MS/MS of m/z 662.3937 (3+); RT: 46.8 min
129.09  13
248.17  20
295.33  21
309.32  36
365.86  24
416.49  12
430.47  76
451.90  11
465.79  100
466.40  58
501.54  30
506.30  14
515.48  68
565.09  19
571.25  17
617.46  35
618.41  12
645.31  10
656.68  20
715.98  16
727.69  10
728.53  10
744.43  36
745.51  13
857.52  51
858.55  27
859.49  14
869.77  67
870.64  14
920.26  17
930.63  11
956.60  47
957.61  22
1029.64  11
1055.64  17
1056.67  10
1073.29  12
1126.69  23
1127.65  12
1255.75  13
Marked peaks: 129.09 [y1-18]; 248.17 [y2]; 309.32 [b5(2+)]; 365.86 [b6(2+)]; 430.47 [b7(2+)]; 465.79 [b8(2+)]; 506.30 [b9-18(2+)]; 515.48 [b9(2+)]; 565.09 [b10(2+)]; 617.46 [b5]; 618.41 [b5 13C]; 656.68 [prec-18(3+)]; 744.43 [y7]; 745.51 [y7 13C]; 857.52 [y8]; 869.77 [b16(2+)]; 920.26 [b17(2+)]; 930.63 [b8]; 956.60 [y9]; 957.61 [y9 13C]; 1029.64 [b9]; 1055.64 [y10]; 1056.67 [y10 13C]; 1126.69 [y11]; 1127.65 [y11 13C]; 1255.75 [y12]
Candidate: IRLPHLEAVVIGRGPETK
Match confidence: almost certain, 99%
Modified residues: none; Source protein: Aprataxin (APTX, Q7Z2E3); Species: Homo sapiens; Measured neutral mass: 1984.159 Da; Residues the ladder does not order: I1-H5, G12-E16

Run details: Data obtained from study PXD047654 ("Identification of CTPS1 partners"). Sample: Homo sapiens. Sample conditions: strain: HEK293T; material: cells; extract: GFP-Trap immunoprecipitate, on-bead tryptic digest. Proteins were digested with trypsin. Run on Orbitrap Fusion, fragmented with HCD. Fragment masses are of low resolution, good to about 0.5 m/z.